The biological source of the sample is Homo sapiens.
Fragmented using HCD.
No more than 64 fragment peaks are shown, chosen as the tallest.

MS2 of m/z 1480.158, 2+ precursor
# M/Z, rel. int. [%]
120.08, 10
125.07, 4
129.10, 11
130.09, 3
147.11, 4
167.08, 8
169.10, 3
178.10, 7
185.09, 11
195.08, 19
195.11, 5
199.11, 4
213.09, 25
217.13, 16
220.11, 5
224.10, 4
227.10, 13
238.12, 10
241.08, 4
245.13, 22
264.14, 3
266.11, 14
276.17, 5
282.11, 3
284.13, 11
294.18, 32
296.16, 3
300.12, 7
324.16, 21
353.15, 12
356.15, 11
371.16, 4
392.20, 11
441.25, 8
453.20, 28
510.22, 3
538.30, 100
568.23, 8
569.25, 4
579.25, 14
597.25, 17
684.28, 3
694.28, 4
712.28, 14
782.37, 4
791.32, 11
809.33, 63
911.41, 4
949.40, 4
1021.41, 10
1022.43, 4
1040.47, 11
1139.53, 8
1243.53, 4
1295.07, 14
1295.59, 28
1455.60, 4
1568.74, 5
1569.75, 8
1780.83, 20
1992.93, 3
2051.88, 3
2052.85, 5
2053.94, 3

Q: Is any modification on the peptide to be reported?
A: Yes, record deamidation on N1.

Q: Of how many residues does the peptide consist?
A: It has 28 residues.

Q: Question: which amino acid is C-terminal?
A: That is lysine (K).

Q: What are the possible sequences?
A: N[Deamidated]PASPPEEGSPDPDSTGALVEEEDPFFK
ID confidence: 0.95
Close rivals: -

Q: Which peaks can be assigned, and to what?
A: imm. F (120.08), y1-18 (129.10), y1-17 (130.09), y1 (147.11), int PA (169.10), a2 (185.09), b2-18 (195.08), int PP (195.11), int PE-28 (199.11), b2 (213.09), int PF-28 (217.13), int PE (227.10), int PF (245.13), b3-18 (266.11), y2-18 (276.17), int SPD-18 (282.11), b3 (284.13), y2 (294.18), int SPD (300.12), int PPE (324.16), b4-18 (353.15), int PEE (356.15), b4 (371.16), int PFF (392.20), y3 (441.25), int PPEE (453.20), int PPEEG (510.22), y4 (538.30), int PPEEGS (597.25), y6 (782.37), y7 (911.41), y8 (1040.47), y9 (1139.53), y16 (1780.83), y18 (1992.93)

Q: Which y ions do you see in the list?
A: y1, y2, y3, y4, y6, y7, y8, y9, y16 and y18.

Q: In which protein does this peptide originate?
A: Pigment epithelium-derived factor (SERPINF1, P36955), residues 21 to 48.